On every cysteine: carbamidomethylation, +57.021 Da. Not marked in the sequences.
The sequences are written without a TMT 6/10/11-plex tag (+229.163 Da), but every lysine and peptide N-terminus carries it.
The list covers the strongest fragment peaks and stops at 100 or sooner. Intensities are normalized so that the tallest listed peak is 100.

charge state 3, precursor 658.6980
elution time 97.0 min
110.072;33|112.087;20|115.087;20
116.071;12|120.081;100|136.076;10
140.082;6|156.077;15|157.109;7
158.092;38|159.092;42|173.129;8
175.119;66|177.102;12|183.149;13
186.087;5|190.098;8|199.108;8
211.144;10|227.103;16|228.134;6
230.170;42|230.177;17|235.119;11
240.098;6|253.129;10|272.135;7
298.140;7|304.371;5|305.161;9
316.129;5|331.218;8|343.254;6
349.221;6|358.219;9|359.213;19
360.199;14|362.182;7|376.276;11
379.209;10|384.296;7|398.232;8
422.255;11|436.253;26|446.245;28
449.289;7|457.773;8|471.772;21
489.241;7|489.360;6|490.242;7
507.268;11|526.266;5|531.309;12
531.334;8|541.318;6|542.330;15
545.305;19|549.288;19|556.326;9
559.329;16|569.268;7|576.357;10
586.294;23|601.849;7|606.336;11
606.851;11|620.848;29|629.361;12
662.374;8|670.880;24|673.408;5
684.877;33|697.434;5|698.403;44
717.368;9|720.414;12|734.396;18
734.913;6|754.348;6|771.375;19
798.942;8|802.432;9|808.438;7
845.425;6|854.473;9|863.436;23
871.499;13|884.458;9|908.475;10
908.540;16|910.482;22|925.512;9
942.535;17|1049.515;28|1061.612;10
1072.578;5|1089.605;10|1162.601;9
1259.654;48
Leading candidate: ESLRPLWEQVQGFR (confident)
Modifications: only the fixed ones | Explained intensity: 53% | Bonds covered: 12 of 13 | Protein match: Lysosomal thioesterase PPT2 (PPT2, Q9UMR5) | Protein positions: 78-91 | Organism: Homo sapiens | Neutral mass: 1973.072 Da | Order not fixed by the main ion series: G12-F13
Peaks accounted for: y1 175.119, y3 379.209, y4 507.268, y5 606.336, y6 734.396, y7 863.436, y8 1049.515, y9 1162.601, y10 1259.654, y13^2 808.438, b1 359.213, b2 446.245, b3 559.329, b4^2 358.219, b7^2 556.326, b8^2 620.848, b9^2 684.877, y1-H2O 157.109, y1-NH3 158.092, y2-NH3 305.161, y3-NH3 362.182, y4-NH3 490.242, y6-NH3 717.368, y7-H2O 845.425, b3-H2O 541.318, b4-NH3 698.403, b5-NH3^2 398.232, b6-NH3 908.540, a1 331.218, a3 531.334, internal PL-CO 183.149, internal QG 186.087, internal PL 211.144, internal QV 228.134, internal WE 316.129, internal PLWE 526.266, R-NH3 immonium 112.087, F immonium 120.081, W immonium 159.092, tag ion 230.170

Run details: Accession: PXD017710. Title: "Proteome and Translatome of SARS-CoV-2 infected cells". The sample was taken from Homo sapiens. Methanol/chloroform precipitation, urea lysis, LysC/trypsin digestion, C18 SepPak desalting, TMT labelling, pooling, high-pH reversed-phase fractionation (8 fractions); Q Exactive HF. Conditions of this sample: run type: fraction series; material: cells; fraction: 7. Digest: trypsin. Instrument: Q Exactive HF, HCD.